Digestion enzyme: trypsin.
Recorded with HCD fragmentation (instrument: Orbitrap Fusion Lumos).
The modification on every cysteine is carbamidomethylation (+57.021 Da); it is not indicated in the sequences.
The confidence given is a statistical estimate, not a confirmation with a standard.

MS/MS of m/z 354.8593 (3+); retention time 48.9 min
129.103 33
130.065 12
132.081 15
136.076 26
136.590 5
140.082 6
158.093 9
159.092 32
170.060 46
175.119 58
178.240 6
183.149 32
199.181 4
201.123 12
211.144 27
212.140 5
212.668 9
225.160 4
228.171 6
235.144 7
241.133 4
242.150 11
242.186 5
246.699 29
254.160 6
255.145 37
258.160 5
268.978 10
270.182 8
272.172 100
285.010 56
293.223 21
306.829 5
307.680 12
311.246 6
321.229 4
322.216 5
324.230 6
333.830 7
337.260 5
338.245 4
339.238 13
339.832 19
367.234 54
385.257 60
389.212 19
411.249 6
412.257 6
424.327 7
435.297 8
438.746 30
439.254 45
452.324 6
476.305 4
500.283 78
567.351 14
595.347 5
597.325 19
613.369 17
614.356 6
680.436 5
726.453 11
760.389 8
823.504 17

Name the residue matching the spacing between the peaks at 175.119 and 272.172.
The two peaks differ by 97.053; this matches proline (P), residue mass 97.053.

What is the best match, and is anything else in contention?
WVYWRPR [secure]

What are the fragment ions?
175.12 = y1 | 272.17 = y2 | 136.59 = y2++ | 614.36 = y4 | 307.68 = y4++ | 389.21 = y5++ | 438.75 = y6++ | 158.09 = y1-NH3 | 254.16 = y2-H2O | 255.15 = y2-NH3 | 411.25 = y3-NH3 | 597.33 = y4-NH3 | 760.39 = y5-NH3 | 258.16 = a2 | 136.08 = imm Y | 159.09 = imm W

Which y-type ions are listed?
y1, y2, y4, y5 and y6.

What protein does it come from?
Cobalamin (Vitamin B12) biosynthesis CbiG protein (Moth_1093, Q2RJI2), residues 230 to 236 (shared; other genes: 3).

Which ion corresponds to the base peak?
m/z 272.172 corresponds to y2, i.e. the last 2 residues (PR), charge 1+.

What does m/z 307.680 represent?
The peak at m/z 307.680 comes from y4++, that is, the last 4 residues (WRPR), charge 2+.